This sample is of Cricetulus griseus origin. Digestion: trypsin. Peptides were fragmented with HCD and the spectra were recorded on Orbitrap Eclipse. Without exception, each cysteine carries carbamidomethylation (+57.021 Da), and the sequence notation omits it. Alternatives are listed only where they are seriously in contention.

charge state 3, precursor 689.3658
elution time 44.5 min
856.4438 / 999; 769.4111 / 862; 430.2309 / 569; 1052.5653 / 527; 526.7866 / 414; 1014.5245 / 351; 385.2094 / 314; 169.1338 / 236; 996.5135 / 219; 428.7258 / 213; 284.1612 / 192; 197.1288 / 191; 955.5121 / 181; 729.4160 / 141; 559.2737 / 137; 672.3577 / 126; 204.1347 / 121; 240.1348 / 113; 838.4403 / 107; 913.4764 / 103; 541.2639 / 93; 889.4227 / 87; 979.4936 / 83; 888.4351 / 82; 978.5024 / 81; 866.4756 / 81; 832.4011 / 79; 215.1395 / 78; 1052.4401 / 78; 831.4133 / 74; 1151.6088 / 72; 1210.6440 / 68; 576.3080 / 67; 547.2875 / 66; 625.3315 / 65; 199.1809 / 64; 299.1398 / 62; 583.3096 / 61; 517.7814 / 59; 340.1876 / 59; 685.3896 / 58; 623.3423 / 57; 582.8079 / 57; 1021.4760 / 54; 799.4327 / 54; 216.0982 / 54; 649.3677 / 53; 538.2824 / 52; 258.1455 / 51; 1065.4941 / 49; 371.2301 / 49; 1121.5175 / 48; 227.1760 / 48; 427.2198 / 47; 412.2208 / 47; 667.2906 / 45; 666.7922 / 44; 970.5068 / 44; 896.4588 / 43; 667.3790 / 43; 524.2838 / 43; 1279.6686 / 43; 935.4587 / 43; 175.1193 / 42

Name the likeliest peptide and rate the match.
EKLSQVNGGTPVSPIEPEGK, 99%

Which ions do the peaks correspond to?
* 204.1347 = y2
* 430.2309 = y4
* 559.2737 = y5
* 672.3577 = y6
* 769.4111 = y7
* 385.2094 = y7++
* 955.5121 = y9
* 1052.5653 = y10
* 526.7866 = y10++
* 258.1455 = b2
* 371.2301 = b3
* 685.3896 = b6
* 799.4327 = b7
* 913.4764 = b9
* 1014.5245 = b10
* 1210.6440 = b12
* 412.2208 = y4-H2O
* 541.2639 = y5-H2O
* 517.7814 = y10-H2O++
* 625.3315 = y13-H2O++
* 240.1348 = b2-H2O
* 667.3790 = b6-H2O
* 838.4403 = b8-H2O
* 996.5135 = b10-H2O
* 547.2875 = b11-H2O++
* 1279.6686 = b13-H2O
* 169.1338 = internal-PV-CO
* 197.1288 = internal-PV
* 216.0982 = internal-SQ
* 284.1612 = internal-PVS
* 340.1876 = internal-PIE
* 427.2198 = internal-SPIE
* 623.3423 = internal-PVSPIE